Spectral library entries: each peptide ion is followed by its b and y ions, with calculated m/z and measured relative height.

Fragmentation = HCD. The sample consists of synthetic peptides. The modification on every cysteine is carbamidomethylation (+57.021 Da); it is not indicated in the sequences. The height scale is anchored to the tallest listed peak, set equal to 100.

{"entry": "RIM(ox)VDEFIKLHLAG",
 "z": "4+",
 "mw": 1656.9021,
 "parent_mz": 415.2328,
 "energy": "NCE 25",
 "ions": [[209.1176, 100, "b3^2"], [270.1924, 94, "b2"], [417.2278, 82, "b3"], [621.3481, 70, "y11^2"], [571.8138, 66, "y10^2"], [514.3004, 30, "y9^2"], [147.0764, 16, "y2"], [638.3984, 16, "y6"], [751.4825, 14, "y7"], [397.2194, 11, "y4"], [449.7791, 11, "y8^2"], [516.2963, 11, "b4"], [510.3035, 10, "y5"], [898.5509, 7, "y8"], [699.8818, 6, "b11^2"]]}

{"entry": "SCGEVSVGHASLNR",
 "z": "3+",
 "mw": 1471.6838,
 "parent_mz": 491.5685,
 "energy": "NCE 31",
 "ions": [[613.3178, 100, "y12^2"], [754.3954, 64, "y7"], [470.7516, 51, "y9^2"], [520.2858, 48, "y10^2"], [377.7014, 34, "y7^2"], [560.3151, 29, "y5"], [853.4639, 29, "y8"], [248.0699, 25, "b2"], [175.1190, 25, "y1"], [940.4959, 23, "y9"], [427.2356, 23, "y8^2"], [489.2780, 22, "y4"], [584.8071, 19, "y11^2"], [697.3740, 11, "y6"], [349.1906, 10, "y6^2"]]}

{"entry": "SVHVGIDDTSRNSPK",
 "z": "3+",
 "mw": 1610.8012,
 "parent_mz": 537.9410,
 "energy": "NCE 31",
 "ions": [[595.2940, 100, "y11^2"], [644.8282, 73, "y12^2"], [713.3577, 54, "y13^2"], [324.1666, 45, "b3"], [395.2143, 29, "y7^2"], [452.7278, 20, "y8^2"], [244.1656, 12, "y2"], [423.2350, 11, "b4"], [684.8287, 11, "b13^2"], [147.1128, 9, "y1"], [510.2412, 9, "y9^2"], [566.7833, 8, "y10^2"], [187.1077, 7, "b2"], [904.4483, 7, "y8"], [823.3945, 6, "b8"], [708.3675, 5, "b7"], [480.2565, 5, "b5"], [789.4213, 4, "y7"], [1019.4752, 3, "y9"], [641.3127, 3, "b12^2"], [1189.5808, 3, "y11"]]}

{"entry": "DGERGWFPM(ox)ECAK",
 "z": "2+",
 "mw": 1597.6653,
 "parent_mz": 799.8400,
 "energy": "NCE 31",
 "ions": [[848.3686, 100, "b7"], [742.3265, 88, "y12^2"], [751.3113, 52, "y6"], [147.1128, 30, "y1"], [378.1806, 28, "y3"], [218.1499, 23, "y2"], [701.3002, 22, "b6"], [1221.4994, 13, "b10"], [1092.4568, 9, "b9"], [649.2944, 8, "y10^2"], [458.1994, 7, "b4"], [1141.4805, 7, "y9"], [898.3798, 6, "y7"], [507.2232, 6, "y4"], [1452.5671, 5, "b12"]]}